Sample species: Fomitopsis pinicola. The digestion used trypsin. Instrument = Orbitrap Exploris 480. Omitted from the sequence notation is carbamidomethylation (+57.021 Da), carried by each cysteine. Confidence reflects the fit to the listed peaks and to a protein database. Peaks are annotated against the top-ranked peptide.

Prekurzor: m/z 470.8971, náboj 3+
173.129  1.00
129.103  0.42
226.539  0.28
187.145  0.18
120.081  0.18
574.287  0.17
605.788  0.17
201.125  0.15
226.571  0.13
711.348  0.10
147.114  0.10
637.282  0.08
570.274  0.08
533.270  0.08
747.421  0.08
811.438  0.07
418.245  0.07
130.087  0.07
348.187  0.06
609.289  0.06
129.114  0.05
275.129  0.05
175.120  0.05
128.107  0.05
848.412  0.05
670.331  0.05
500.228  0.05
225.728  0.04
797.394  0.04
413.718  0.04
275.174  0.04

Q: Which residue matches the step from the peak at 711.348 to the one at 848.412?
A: Peak-to-peak difference 137.064; matches histidine (H), residue mass 137.059.

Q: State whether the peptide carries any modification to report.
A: The answer is no.

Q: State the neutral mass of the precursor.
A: The value is 1409.669 Da, the product of (m/z − 1.00728) and 3.

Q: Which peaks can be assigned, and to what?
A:
m/z 147.114: y1 +K
m/z 348.187: y3 +SN
m/z 574.287: y5 +PE
m/z 711.348: y6 +H
m/z 848.412: y7 +H
m/z 570.274: y10^2 +GSF
m/z 605.788: y11^2 +A
m/z 201.125: b2 +SI
m/z 129.103: y1-H2O
m/z 130.087: y1-NH3
m/z 173.129: a2
m/z 275.129: int(HH)
m/z 120.081: imm F

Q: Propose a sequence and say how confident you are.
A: SIAGSFHHPESNK
ID confidence: 99%
Alternative assignments: none

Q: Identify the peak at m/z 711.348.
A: Peak at m/z 711.348, assigned y6: the last 6 residues (HPESNK), charge 1+.

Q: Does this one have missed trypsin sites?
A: Zero missed sites.

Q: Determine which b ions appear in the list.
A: b2.